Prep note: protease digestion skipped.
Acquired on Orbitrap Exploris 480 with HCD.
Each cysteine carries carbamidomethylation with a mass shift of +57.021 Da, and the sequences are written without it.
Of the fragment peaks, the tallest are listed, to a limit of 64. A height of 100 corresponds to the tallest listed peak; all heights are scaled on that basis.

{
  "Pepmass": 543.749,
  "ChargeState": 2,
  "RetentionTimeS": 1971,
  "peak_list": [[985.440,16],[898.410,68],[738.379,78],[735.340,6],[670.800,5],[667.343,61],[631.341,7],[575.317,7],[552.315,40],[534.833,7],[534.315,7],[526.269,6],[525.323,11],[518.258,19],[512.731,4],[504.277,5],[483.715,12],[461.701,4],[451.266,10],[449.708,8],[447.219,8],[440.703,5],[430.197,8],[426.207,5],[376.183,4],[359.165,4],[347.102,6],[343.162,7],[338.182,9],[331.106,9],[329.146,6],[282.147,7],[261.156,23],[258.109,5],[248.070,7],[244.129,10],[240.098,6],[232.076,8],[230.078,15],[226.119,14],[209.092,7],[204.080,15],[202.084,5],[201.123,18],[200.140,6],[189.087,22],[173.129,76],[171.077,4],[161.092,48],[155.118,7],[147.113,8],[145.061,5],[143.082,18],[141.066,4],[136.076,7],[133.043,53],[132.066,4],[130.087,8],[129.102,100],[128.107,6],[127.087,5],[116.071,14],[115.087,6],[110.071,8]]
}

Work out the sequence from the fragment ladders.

The precursor m/z of 543.749 at charge 2+ translates to a neutral mass of 1085.483 Da.

y series, read from the C-terminus, starting from water plus a proton (19.018):
y2 338.182: +319.164 = a gap that fits R + Y (order open)
y3 451.266: +113.084 = L/I
y4 552.315: +101.049 = T
y5 667.343: +115.028 = D
y6 738.379: +71.036 = A
y7 898.410: +160.031 = C(+57.02)
y8 985.440: +87.030 = S
The gap from the last y ion to the whole peptide (MH+) is 101.05, which corresponds to T

Reading, N- to C-terminus: TSCADTL[gap 319.164] (unresolved stretches are given as masses). Each L may be isoleucine.

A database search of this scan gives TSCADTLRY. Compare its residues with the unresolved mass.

Gap 319.164 -> RY (319.164)
The whole peptide comes to 1085.481 Da, against 1085.483 measured.

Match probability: 0.99
Fragment assignments:
| m/z | ion |
|---|---|
| 133.043 | immonium C(cam) |
| 136.076 | immonium Y |
| 161.092 | a_2 |
| 171.077 | b_2-H2O |
| 189.087 | b_2 |
| 331.106 | b_3-H2O |
| 338.182 | y_2 |
| 347.102 | int CAD |
| 440.703 | y_7-H2O^2 |
| 449.708 | y_7^2 |
| 451.266 | y_3 |
| 552.315 | y_4 |
| 667.343 | y_5 |
| 738.379 | y_6 |
| 898.410 | y_7 |
| 985.440 | y_8 |